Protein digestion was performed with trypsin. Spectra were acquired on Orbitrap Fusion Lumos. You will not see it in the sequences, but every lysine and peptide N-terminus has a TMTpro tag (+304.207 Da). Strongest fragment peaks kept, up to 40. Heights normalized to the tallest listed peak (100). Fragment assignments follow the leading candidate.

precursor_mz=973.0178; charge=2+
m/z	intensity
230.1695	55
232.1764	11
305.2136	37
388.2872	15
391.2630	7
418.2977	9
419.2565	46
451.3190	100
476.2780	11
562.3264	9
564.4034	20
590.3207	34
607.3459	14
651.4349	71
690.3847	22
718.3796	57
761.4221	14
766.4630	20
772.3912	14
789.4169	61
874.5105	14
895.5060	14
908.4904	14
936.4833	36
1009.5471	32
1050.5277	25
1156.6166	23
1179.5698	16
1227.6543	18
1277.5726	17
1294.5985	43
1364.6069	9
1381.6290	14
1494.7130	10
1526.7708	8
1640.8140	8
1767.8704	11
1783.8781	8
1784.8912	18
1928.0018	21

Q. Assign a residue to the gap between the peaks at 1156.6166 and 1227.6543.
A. The observed gap, 71.0377, agrees with the residue mass of alanine (A), 71.0371.

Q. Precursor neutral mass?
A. A neutral mass of 1944.021 Da follows from (m/z − 1.00728) × 2.

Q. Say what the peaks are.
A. 451.3190: y1 | 564.4034: y2 | 651.4349: y3 | 766.4630: y4 | 895.5060: y5 | 1009.5471: y6 | 1156.6166: y7 | 1227.6543: y8 | 1526.7708: y11 | 419.2565: b1 | 476.2780: b2 | 590.3207: b3 | 718.3796: b4 | 789.4169: b5 | 936.4833: b6 | 1050.5277: b7 | 1179.5698: b8 | 1294.5985: b9 | 1381.6290: b10 | 1494.7130: b11 | 772.3912: b5-NH3 | 1277.5726: b9-NH3 | 1364.6069: b10-NH3 | 391.2630: a1 | 562.3264: a3 | 690.3847: a4 | 761.4221: a5 | 908.4904: a6 | 305.2136: tag ion

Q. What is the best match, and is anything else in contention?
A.
* NGNQAFNEDSLK (confidence 99%)

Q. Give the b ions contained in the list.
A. b1, b2, b3, b4, b5, b6, b7, b8, b9, b10 and b11.

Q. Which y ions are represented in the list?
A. y1, y2, y3, y4, y5, y6, y7, y8 and y11.

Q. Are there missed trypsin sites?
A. Zero.